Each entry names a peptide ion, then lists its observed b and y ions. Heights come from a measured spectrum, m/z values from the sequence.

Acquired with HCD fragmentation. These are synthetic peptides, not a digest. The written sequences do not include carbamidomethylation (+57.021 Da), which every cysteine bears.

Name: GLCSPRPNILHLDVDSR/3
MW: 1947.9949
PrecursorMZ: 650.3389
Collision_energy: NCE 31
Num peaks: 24
171.113 96 b2
175.119 68 y1
262.151 999 y2
331.143 82 b3
421.212 274 y7^2
441.716 55 b8^2
476.246 123 y4
498.258 55 b9^2
554.800 68 b10^2
591.273 301 y5
623.330 260 b11^2
671.329 68 b6
679.872 123 b12^2
704.357 534 y6
737.385 233 b13^2
766.421 233 y13^2
809.937 370 y14^2
841.416 397 y7
844.433 520 b15^2
882.425 137 b8
889.952 547 y15^2
954.500 68 y8
995.509 233 b9
1108.593 588 b10

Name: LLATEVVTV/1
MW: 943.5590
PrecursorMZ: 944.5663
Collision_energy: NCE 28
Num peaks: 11
219.134 110 y2
227.175 150 b2
298.213 110 b3
318.202 40 y3
399.260 190 b4
417.271 30 y4
528.303 529 b5
627.371 999 b6
647.361 30 y6
726.440 310 b7
827.487 120 b8

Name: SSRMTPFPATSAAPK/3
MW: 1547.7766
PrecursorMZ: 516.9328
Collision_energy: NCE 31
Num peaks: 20
147.113 50 y1
244.166 290 y2
282.134 60 b5^2
315.203 60 y3
330.660 579 b6^2
371.708 709 y8^2
386.240 40 y4
404.195 110 b7^2
452.721 50 b8^2
462.213 10 b4
473.272 110 y5
488.239 10 b9^2
563.261 480 b5
574.320 360 y6
645.357 370 y7
660.313 30 b6
742.409 999 y8
807.382 789 b7
889.478 20 y9
975.472 10 b9

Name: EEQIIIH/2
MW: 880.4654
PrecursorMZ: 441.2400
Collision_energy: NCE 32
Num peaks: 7
156.077 999 y1
259.092 50 b2
269.161 450 y2
382.245 260 y3
387.151 40 b3
495.329 130 y4
623.388 40 y5

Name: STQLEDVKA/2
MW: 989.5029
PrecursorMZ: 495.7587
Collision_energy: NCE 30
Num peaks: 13
189.087 609 b2
218.150 799 y2
317.146 260 b3
317.218 629 y3
401.719 110 y7^2
430.230 130 b4
432.245 340 y4
452.243 90 y8^2
561.288 629 y5
674.372 999 y6
773.368 30 b7
802.430 689 y7
903.478 50 y8

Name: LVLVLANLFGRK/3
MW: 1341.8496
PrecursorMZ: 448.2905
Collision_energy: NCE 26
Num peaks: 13
213.160 549 b2
326.244 60 b3
360.235 50 y3
403.238 50 y7^2
459.780 320 y8^2
507.304 100 y4
509.314 250 y9^2
565.856 999 y10^2
615.390 160 y11^2
620.388 80 y5
734.431 150 y6
805.468 250 y7
918.552 250 y8